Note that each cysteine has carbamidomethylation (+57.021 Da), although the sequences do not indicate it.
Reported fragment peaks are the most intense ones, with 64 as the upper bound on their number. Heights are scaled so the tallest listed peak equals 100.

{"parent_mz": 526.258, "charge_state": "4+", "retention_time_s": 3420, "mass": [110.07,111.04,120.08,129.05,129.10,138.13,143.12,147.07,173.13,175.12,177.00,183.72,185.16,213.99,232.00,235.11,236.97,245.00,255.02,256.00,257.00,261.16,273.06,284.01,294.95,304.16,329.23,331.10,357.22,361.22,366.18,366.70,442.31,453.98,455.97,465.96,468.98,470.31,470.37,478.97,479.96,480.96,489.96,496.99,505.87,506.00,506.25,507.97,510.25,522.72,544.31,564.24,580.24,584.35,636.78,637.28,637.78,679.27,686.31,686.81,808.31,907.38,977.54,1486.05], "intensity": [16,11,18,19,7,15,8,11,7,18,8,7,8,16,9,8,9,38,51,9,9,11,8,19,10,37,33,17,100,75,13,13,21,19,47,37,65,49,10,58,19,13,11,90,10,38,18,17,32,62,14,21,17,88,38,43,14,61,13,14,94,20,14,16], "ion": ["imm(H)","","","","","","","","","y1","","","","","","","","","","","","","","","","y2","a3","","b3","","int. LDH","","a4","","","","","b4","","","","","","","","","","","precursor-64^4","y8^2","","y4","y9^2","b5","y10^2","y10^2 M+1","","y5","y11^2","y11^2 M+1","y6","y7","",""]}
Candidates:
#1 RSLINM(ox)VLDHVEDMEER | 99%
PTMs: oxidation on M6; Elemental formula: C86H144N26O31S2; Bonds covered: 13 of 16; From protein: DNA excision repair protein ERCC-6-like (ERCC6L, Q2NKX8); Species: Homo sapiens; Residues the ladder does not order: R1-L3, M14-E15

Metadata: Sampled organism(s): Homo sapiens. Peptides were generated by digestion with trypsin. The technique used to fragment the peptides was HCD.